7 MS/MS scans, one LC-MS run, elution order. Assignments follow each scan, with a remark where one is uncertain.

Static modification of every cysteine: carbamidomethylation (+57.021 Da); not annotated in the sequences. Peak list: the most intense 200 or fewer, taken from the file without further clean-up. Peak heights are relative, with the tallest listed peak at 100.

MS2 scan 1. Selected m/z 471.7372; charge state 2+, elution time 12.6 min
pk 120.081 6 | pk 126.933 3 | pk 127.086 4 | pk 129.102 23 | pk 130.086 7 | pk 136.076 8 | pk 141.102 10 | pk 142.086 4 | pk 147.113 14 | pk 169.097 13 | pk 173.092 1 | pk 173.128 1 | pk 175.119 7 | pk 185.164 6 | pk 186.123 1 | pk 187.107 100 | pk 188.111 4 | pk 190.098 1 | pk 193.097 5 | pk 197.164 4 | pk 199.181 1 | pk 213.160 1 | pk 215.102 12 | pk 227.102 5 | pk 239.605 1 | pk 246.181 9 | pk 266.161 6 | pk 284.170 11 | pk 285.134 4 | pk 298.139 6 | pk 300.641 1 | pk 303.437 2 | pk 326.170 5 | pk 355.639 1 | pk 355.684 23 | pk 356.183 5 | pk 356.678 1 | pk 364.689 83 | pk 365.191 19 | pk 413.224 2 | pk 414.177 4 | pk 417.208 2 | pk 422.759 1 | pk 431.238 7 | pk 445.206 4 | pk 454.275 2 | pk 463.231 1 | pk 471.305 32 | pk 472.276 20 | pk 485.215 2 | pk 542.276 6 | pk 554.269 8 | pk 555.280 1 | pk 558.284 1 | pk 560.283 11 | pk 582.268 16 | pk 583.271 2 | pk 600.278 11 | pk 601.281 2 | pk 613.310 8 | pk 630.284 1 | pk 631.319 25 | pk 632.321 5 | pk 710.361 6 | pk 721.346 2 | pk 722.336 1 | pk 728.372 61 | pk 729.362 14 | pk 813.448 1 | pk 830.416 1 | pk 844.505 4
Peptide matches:
#1 DVPAEFHK | secure
Measured neutral mass: 941.460 Da
Ions assigned:
mz,ion
147.11,y1
284.17,y2
431.24,y3
560.28,y4
631.32,y5
728.37,y6
364.69,y6++
215.10,b2
129.10,y1-H2O
130.09,y1-NH3
266.16,y2-H2O
542.28,y4-H2O
613.31,y5-H2O
710.36,y6-H2O
355.68,y6-H2O++
187.11,a2
141.10,PA-CO internal
169.10,PA internal
285.13,FH internal
298.14,PAE internal
414.18,EFH internal
445.21,PAEF internal
485.22,AEFH internal
582.27,PAEFH internal
120.08,Imm-F
188.11,a2 isotope
356.18,y6-H2O++ isotope
365.19,y6++ isotope
583.27,PAEFH internal isotope
632.32,y5 isotope

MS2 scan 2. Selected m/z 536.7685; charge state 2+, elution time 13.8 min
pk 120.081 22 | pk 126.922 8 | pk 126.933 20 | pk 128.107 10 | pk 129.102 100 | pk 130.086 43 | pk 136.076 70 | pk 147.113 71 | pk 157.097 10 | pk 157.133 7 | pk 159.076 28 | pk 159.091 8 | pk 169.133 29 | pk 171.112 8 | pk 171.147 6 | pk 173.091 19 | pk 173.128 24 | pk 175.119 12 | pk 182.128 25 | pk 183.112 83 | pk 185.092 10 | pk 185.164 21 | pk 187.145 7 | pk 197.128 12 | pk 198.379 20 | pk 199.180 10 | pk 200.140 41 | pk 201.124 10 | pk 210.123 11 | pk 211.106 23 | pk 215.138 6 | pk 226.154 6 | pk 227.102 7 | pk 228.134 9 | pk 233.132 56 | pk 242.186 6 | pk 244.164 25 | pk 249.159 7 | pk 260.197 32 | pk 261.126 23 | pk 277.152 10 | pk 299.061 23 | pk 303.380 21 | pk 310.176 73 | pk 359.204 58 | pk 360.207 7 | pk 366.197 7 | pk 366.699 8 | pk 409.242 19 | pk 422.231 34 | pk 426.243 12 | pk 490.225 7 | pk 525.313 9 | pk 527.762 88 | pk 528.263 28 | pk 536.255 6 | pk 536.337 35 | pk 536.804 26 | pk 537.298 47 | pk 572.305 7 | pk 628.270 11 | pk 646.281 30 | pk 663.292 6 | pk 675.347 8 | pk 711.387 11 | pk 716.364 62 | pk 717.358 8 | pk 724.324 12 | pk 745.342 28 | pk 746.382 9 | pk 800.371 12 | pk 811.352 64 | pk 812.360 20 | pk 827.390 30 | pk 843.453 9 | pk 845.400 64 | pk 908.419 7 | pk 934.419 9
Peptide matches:
#1 QVEGSYVYK | probable
Measured neutral mass: 1071.522 Da
Ions assigned:
mz,ion
147.11,y1
310.18,y2
409.24,y3
572.31,y4
716.36,y6
845.40,y7
228.13,b2
129.10,y1-H2O
130.09,y1-NH3
827.39,y7-H2O
210.12,b2-H2O
211.11,b2-NH3
646.28,b6-H2O
745.34,b7-H2O
908.42,b8-H2O
200.14,a2
527.76,precursor-H2O++
136.08,Imm-Y
528.26,precursor-H2O++ isotope

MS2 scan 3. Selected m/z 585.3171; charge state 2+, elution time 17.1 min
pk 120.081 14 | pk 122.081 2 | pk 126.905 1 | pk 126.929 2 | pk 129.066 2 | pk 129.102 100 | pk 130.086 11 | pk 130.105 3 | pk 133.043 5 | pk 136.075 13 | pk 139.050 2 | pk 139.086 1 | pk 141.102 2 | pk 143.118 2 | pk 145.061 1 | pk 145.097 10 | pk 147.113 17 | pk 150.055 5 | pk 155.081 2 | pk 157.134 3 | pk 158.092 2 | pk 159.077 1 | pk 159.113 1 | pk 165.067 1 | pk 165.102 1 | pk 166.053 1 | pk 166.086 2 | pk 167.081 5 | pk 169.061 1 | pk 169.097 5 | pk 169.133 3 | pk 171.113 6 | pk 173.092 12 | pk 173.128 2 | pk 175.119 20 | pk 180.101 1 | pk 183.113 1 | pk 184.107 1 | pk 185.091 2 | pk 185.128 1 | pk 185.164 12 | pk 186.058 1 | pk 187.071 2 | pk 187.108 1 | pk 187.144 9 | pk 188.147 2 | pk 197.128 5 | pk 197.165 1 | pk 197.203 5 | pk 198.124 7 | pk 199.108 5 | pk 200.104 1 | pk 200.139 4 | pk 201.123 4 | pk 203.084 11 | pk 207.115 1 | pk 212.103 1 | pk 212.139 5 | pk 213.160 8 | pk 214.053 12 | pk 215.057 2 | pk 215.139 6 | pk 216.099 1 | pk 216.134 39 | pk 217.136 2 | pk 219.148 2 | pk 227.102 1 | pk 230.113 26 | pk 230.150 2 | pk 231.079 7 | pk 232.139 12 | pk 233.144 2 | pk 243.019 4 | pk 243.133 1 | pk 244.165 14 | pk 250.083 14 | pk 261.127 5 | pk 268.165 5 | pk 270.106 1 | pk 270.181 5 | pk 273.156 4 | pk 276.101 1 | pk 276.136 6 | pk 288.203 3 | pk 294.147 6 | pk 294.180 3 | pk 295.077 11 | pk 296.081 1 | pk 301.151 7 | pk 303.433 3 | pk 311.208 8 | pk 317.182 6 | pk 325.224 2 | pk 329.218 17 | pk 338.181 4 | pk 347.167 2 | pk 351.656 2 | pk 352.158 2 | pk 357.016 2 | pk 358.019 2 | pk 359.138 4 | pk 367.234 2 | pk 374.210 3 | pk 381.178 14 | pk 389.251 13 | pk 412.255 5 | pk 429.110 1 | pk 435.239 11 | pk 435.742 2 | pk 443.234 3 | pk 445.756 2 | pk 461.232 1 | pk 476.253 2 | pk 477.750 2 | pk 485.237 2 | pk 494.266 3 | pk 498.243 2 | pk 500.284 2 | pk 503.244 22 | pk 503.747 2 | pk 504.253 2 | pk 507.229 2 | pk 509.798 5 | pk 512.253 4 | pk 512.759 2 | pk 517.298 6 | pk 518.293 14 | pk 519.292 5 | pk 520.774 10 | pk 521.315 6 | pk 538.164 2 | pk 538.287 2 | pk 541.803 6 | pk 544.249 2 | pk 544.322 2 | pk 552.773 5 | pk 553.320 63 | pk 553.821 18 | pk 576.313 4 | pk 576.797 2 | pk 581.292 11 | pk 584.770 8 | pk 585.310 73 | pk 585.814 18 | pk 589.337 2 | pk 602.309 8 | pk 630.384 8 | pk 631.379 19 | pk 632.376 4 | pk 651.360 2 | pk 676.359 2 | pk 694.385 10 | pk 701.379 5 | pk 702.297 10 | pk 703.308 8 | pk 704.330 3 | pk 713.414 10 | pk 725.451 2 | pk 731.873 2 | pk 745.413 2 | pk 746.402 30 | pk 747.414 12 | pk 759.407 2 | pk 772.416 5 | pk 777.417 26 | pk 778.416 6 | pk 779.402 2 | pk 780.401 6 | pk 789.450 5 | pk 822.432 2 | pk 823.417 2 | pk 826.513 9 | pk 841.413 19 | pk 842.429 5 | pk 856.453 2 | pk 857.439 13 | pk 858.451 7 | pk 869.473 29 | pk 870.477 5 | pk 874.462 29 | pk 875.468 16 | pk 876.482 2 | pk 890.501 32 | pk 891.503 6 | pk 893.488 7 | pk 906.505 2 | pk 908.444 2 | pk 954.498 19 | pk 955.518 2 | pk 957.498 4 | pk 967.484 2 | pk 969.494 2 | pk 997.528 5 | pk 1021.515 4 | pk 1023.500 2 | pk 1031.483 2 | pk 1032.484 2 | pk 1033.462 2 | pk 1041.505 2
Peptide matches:
#1 ALQYLSTM[+15.9949]VK | favoured
Measured neutral mass: 1168.620 Da
Ions assigned:
mz,ion
147.11,y1
494.27,y4
581.29,y5
694.39,y6
857.44,y7
185.13,b2
476.25,b4
589.34,b5
676.36,b6
777.42,b7
1023.50,b9
129.10,y1-H2O
130.09,y1-NH3
329.22,y3-CH4SO
517.30,y5-CH4SO
630.38,y6-CH4SO
967.48,y8-H2O
759.41,b7-H2O
157.13,a2
553.32,precursor-CH4SO++
576.31,precursor-H2O++
576.80,precursor-NH3++
136.08,Imm-Y
130.11,y1-H2O isotope
553.82,precursor-CH4SO++ isotope
778.42,b7 isotope

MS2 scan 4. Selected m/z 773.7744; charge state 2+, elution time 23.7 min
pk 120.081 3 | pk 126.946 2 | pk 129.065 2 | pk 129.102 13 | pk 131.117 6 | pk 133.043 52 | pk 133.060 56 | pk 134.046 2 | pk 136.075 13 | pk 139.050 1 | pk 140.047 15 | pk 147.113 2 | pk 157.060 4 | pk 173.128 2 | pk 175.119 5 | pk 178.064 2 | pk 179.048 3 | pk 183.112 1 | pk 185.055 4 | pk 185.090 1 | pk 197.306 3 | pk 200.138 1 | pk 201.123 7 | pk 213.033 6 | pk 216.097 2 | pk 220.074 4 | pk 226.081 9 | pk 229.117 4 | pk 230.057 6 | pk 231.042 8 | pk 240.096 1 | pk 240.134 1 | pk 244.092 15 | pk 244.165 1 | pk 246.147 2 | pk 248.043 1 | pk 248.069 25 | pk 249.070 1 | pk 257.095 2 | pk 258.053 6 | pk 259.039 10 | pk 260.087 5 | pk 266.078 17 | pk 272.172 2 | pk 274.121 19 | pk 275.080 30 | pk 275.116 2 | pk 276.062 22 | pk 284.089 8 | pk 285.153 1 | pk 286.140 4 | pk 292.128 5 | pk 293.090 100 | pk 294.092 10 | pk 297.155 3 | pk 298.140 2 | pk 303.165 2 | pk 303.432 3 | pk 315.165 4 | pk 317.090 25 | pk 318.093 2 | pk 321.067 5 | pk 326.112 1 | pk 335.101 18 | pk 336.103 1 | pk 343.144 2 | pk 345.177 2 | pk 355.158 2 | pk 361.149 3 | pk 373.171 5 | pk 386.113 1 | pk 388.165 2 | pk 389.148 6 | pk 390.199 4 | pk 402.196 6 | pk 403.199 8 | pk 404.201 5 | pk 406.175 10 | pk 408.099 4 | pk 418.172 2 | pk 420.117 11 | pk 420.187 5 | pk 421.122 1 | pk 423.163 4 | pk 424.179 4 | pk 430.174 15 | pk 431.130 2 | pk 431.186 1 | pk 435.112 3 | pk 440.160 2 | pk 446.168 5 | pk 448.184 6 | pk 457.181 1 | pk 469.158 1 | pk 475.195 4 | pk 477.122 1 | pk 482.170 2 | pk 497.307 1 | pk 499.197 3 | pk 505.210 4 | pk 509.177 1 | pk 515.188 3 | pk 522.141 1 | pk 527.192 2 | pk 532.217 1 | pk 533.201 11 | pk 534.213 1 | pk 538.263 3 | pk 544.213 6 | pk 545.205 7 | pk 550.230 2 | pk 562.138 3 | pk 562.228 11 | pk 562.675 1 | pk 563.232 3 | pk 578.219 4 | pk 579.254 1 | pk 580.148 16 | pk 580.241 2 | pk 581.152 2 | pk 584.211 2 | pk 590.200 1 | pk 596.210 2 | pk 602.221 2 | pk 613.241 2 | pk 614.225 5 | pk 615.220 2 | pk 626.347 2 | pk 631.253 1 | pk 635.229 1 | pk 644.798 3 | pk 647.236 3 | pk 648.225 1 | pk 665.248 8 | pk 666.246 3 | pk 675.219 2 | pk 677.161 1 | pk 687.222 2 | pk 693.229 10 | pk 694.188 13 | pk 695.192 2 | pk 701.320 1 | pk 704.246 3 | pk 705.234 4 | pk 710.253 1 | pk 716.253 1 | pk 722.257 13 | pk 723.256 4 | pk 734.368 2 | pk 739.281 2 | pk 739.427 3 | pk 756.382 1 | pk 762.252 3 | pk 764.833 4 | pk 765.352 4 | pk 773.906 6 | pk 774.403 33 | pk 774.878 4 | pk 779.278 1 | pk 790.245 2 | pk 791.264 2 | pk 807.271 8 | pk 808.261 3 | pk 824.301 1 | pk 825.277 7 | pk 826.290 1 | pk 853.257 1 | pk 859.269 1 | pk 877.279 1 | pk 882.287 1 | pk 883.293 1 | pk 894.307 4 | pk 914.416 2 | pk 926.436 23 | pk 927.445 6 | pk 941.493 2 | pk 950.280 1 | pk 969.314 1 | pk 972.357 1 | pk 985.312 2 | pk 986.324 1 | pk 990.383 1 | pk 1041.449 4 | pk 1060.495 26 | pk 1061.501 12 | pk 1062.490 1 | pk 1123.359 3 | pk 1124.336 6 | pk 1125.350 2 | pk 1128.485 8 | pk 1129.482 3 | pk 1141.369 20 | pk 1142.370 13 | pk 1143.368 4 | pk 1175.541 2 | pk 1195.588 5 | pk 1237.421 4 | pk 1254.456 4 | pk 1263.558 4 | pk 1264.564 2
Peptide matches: no reliable match
Measured neutral mass: 1545.534 Da
Part of the spectrum fits: AGYQSDPQYESFR, 2+, precursor 774.34. Ions: b2 129.07, y1 175.12, b3 292.13, b4 420.19, y4 538.26, y5 701.32, y7 926.44

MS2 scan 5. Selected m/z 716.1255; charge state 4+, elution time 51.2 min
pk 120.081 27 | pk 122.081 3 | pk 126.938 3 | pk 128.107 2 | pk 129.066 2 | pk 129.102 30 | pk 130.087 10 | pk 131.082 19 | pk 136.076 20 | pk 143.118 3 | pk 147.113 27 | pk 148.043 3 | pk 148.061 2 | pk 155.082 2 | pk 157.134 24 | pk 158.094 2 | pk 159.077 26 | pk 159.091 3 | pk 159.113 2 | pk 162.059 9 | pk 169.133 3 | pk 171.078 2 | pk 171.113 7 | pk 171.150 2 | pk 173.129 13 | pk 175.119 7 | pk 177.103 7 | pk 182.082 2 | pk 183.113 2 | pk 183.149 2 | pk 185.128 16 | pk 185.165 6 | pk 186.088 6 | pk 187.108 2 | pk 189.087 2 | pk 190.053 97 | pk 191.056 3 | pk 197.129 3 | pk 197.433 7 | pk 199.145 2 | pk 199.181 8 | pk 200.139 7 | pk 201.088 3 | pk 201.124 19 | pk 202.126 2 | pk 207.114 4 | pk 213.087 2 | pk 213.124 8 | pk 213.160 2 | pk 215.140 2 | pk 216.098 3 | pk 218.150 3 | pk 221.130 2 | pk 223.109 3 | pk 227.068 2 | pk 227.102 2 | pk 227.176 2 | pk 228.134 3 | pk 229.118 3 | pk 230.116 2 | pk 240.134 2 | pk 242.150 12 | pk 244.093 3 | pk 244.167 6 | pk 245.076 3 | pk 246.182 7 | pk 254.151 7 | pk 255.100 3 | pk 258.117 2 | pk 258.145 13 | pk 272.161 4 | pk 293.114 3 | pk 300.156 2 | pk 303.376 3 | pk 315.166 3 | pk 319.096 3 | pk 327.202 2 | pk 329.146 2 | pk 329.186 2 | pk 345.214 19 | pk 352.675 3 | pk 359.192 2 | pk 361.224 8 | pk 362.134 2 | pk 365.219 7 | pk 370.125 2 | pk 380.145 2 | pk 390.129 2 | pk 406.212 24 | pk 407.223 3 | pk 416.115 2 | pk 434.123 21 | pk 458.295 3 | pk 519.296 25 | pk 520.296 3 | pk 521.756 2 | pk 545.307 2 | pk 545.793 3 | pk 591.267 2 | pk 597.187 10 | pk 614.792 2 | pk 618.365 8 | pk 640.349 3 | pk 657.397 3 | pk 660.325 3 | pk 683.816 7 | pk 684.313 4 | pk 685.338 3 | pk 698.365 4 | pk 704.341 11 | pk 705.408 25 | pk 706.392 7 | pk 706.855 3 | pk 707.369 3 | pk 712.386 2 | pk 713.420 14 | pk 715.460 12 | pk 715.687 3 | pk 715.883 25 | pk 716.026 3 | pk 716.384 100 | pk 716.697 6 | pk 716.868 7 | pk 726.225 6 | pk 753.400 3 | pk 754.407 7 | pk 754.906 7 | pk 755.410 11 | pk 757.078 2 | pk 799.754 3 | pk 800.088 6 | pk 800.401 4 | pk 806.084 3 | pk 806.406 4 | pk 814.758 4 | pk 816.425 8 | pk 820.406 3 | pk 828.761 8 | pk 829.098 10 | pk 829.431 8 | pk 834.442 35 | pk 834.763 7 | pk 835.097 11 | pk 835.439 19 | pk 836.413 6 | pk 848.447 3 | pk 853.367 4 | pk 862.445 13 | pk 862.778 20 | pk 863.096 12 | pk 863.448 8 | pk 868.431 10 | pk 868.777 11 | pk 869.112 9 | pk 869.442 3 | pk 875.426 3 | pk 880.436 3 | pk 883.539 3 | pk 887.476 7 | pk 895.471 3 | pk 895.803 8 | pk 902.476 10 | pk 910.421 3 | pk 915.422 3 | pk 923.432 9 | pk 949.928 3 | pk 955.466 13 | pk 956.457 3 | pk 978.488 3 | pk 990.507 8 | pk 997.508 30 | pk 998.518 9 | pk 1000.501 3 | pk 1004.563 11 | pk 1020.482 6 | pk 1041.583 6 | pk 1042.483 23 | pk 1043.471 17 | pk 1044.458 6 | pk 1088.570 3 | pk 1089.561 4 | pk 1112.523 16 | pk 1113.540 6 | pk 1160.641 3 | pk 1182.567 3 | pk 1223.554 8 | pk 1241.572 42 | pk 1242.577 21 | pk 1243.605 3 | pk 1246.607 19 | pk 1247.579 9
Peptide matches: unknown
Measured neutral mass: 2860.473 Da

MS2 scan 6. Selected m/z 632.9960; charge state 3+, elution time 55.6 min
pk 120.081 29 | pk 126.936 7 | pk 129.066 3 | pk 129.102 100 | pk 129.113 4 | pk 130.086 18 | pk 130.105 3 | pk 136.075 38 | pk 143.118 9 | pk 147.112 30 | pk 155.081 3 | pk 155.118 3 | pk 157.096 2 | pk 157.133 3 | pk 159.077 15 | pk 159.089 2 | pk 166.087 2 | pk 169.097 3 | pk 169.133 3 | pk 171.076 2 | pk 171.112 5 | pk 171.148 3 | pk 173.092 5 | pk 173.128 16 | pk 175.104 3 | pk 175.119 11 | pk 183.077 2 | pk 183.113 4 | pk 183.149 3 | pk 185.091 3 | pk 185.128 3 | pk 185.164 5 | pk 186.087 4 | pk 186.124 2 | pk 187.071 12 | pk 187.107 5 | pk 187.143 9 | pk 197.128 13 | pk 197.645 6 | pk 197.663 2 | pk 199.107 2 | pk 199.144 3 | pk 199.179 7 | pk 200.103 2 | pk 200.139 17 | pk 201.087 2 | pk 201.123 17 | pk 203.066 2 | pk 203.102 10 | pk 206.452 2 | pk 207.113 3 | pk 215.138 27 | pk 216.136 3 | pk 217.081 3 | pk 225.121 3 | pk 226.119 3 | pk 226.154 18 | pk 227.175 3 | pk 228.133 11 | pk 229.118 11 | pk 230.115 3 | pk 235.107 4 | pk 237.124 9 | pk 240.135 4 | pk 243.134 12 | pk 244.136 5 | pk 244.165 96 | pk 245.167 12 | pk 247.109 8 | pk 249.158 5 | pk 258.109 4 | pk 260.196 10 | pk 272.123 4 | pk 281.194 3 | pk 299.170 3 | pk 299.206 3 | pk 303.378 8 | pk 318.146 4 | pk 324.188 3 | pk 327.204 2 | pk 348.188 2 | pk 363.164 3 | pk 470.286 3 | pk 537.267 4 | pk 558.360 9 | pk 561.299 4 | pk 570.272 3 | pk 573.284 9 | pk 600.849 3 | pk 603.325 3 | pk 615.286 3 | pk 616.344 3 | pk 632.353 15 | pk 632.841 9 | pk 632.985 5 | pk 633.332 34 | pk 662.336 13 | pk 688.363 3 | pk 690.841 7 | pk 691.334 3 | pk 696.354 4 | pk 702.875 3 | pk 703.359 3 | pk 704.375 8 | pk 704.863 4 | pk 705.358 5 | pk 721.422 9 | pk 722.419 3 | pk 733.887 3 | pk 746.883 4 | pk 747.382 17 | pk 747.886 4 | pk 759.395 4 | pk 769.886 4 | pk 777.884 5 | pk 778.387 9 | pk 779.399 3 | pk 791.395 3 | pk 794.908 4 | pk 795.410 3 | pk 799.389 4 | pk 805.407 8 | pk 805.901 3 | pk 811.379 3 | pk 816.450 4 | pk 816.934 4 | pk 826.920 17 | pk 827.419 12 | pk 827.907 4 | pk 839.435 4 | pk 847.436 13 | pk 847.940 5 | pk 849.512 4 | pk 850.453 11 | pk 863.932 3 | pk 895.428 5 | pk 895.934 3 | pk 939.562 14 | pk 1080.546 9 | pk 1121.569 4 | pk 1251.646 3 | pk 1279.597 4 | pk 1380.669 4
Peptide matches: unidentified
Measured neutral mass: 1895.966 Da

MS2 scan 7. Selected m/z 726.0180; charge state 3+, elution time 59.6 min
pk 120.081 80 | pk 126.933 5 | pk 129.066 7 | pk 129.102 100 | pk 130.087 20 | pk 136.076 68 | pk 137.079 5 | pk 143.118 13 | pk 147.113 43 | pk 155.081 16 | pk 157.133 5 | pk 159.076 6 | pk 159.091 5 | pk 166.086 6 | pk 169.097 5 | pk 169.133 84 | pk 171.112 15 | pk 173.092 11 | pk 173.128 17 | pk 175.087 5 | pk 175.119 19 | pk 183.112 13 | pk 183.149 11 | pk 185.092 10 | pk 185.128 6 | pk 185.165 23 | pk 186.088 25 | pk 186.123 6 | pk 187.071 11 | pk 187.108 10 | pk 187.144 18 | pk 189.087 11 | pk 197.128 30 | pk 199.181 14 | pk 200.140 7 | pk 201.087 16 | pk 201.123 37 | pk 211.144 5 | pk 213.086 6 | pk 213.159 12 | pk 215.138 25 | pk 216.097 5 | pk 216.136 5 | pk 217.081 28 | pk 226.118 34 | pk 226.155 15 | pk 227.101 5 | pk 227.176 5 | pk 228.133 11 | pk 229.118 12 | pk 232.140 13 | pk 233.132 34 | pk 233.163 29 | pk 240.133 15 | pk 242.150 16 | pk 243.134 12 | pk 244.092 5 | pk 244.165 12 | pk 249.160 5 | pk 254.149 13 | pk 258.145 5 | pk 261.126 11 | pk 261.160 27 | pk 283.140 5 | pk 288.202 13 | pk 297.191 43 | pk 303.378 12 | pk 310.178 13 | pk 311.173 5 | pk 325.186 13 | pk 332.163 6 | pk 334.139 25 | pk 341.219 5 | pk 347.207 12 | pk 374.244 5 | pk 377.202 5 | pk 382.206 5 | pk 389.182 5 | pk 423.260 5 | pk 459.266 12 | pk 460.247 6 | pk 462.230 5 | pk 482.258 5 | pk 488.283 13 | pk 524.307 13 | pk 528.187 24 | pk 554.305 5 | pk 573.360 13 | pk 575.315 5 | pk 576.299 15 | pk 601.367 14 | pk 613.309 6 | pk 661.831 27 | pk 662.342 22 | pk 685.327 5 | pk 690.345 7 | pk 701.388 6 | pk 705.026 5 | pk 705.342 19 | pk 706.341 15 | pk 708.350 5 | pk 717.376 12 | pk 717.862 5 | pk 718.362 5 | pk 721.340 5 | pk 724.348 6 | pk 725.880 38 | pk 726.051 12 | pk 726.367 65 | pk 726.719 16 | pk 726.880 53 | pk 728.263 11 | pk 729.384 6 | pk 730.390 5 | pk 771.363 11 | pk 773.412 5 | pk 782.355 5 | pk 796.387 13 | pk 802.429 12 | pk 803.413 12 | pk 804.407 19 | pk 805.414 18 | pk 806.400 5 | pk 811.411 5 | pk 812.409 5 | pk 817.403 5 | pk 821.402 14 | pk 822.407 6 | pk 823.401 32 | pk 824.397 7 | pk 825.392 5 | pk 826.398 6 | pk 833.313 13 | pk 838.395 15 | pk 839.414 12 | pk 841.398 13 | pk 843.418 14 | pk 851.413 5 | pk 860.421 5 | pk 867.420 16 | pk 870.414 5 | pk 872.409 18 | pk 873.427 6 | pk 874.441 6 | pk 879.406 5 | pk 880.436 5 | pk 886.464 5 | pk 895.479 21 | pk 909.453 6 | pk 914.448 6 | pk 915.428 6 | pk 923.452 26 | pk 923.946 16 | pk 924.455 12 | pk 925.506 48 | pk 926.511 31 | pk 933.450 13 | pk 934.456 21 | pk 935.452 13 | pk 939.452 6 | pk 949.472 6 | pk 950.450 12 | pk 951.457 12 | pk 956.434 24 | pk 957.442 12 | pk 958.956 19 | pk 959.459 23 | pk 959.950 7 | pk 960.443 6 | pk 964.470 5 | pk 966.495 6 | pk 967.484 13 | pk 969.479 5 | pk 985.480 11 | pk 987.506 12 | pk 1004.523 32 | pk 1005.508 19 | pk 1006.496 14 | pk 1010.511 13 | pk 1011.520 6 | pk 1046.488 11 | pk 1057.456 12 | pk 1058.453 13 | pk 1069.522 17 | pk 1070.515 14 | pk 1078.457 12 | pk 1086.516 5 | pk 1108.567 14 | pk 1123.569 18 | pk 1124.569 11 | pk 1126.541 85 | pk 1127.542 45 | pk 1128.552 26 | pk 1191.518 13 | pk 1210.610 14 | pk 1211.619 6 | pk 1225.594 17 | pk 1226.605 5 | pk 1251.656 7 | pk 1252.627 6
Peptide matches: no peptide assigned
Measured neutral mass: 2175.032 Da

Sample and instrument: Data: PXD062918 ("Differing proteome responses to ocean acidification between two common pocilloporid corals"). Sample organism: Stylophora pistillata. Sample details: material: whole body tissue; treatment: seawater pCO2 ~940 ppm; time: 62 days; medium: seawater at 28 C; method: Q Exactive HF, label-free. Peptides were produced with trypsin as the protease. Precursors were fragmented using HCD.